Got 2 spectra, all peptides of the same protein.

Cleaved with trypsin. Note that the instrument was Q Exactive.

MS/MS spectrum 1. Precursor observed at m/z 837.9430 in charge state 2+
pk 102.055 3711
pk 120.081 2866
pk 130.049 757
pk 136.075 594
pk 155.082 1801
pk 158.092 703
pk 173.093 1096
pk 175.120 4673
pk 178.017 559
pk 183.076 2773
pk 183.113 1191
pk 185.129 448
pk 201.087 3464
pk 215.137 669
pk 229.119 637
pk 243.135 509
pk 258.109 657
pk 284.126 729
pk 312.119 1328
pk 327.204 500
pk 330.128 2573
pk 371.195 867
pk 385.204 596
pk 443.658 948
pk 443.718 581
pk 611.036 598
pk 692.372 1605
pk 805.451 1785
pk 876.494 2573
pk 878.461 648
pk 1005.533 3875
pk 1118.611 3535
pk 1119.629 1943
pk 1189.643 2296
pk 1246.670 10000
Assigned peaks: [(175.120, "y1"), (692.372, "y6"), (805.451, "y7"), (876.494, "y8"), (1005.533, "y9"), (1118.611, "y10"), (1189.643, "y11"), (1246.670, "y12"), (201.087, "b2"), (330.128, "b3"), (158.092, "y1-NH3"), (183.076, "b2-H2O"), (312.119, "b3-H2O"), (102.055, "a1"), (173.093, "a2"), (185.129, "internal AL"), (215.137, "internal LE-CO"), (229.119, "internal EV"), (243.135, "internal LE"), (327.204, "internal ALAA"), (385.204, "internal ALEA"), (120.081, "imm. F")]
Likeliest peptide: EAEVGALEALAAIFDR
Conf.: 0.99

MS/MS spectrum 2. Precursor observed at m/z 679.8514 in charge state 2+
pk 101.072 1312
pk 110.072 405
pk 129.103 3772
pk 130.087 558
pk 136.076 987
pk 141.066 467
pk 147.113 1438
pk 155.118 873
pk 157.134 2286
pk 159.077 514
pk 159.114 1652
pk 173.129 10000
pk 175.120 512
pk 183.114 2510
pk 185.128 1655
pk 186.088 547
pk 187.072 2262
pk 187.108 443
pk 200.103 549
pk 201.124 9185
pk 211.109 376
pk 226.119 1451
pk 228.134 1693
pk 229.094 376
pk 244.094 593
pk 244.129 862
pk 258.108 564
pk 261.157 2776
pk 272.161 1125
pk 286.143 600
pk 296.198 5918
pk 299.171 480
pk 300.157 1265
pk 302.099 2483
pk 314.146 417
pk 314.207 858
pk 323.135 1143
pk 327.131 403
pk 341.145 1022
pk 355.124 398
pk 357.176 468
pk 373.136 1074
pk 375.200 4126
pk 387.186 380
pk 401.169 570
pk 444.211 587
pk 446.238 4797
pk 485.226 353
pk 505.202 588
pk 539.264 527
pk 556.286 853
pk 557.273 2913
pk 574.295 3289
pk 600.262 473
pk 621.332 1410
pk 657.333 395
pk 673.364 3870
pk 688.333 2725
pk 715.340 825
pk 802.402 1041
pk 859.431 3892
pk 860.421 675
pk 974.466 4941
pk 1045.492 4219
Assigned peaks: [(147.113, "y1"), (261.157, "y2"), (375.200, "y3"), (446.238, "y4"), (574.295, "y5"), (673.364, "y6"), (802.402, "y7"), (859.431, "y8"), (974.466, "y9"), (1045.492, "y10"), (201.124, "b2"), (314.207, "b3"), (129.103, "y1-H2O"), (130.087, "y1-NH3"), (244.129, "y2-NH3"), (557.273, "y5-NH3"), (183.114, "b2-H2O"), (296.198, "b3-H2O"), (173.129, "a2"), (157.134, "internal LA-CO"), (159.077, "internal AD-CO"), (185.128, "internal LA"), (186.088, "internal AN"), (187.072, "internal AD"), (200.103, "internal QA"), (228.134, "internal VQ"), (229.094, "internal NN"), (244.094, "internal ADG"), (272.161, "internal SLA"), (286.143, "internal GEV"), (299.171, "internal VQA"), (300.157, "internal LAD"), (302.099, "internal DGE"), (314.146, "internal QAN"), (357.176, "internal EVQ"), (373.136, "internal ADGE"), (387.186, "internal SLAD"), (401.169, "internal DGEV"), (101.072, "imm. Q")]
Likeliest peptide: LSLADGEVQANNK
Conf.: 0.99

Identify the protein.
Lipoprotein LPP20-like domain-containing protein (FUT82_13785, A0A0B7GUR4, Treponema phagedenis).

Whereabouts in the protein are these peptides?
EAEVGALEALAAIFDR (58-73), LSLADGEVQANNK (270-282).

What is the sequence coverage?
The peptides include 29 of the 350 residues of the protein (8%).